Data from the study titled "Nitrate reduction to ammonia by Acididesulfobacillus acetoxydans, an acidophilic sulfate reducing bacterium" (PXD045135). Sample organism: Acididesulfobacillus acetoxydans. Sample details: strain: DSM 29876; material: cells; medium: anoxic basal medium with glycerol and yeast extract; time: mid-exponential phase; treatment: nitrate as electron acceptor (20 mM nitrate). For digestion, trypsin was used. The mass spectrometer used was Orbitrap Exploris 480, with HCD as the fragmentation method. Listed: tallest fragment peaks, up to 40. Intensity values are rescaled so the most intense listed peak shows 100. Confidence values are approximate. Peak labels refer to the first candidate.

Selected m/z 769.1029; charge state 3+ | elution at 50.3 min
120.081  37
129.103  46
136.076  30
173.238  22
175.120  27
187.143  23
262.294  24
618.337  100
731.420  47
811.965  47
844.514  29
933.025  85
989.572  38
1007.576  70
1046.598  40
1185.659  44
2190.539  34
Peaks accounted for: y1 175.12 | y6 618.34 | y7 731.42 | y8 844.51 | y9 1007.58 | y17^2 933.03 | y18^2 989.57 | y19^2 1046.60 | immonium F 120.08 | immonium Y 136.08
Call: VNNLEIPLVGNIYILPFGAAR with a sodium ion in place of a proton (+21.982 Da); the site is not settled (prob. 40%)
Neutral mass: 2304.287 Da